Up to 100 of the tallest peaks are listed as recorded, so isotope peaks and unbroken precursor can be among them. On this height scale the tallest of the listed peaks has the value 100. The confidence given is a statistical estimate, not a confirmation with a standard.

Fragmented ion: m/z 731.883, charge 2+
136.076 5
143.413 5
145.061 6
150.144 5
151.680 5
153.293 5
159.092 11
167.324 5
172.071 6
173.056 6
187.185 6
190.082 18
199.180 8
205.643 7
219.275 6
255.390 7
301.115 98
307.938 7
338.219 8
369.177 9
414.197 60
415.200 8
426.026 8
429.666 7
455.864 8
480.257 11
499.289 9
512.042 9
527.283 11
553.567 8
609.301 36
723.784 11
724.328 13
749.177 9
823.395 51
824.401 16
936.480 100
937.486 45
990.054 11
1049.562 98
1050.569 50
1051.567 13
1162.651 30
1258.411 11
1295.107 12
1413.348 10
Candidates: {"DGQIIIVDEFTGR": "99%"}
Formula: C64H103N17O22
Calculated monoisotopic mass: 1461.7464 Da
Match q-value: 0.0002
Protein: Protein translocase subunit SecA (secA, A0A2K8U3E1)
Residues: 360-372
Order not fixed by the main ion series: D1-G2, F10-R13
Fragment assignments: 145.061 -> a2, 173.056 -> b2, 301.115 -> b3, 414.197 -> b4, 415.200 -> b4 isotope, 480.257 -> y4, 499.289 -> a5, 527.283 -> b5, 609.301 -> y5, 724.328 -> y6, 823.395 -> y7, 824.401 -> y7 isotope, 936.480 -> y8, 937.486 -> y8 isotope, 1049.562 -> y9, 1050.569 -> y9 isotope, 1051.567 -> y9 2nd isotope, 1162.651 -> y10

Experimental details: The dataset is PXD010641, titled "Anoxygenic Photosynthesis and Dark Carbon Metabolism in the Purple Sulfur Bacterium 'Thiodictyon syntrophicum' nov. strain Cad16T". Biological source: Candidatus Thiodictyon syntrophicum str. Cad16. Experimental condition: strain: Cad16T; genome: GCA_002813775.1; material: cells from in situ dialysis bag culture; medium: autotrophic Pfennig's medium II; setting: Lake Cadagno chemocline, in situ. Cleaved with trypsin. Instrument = Q Exactive; fragmentation = HCD.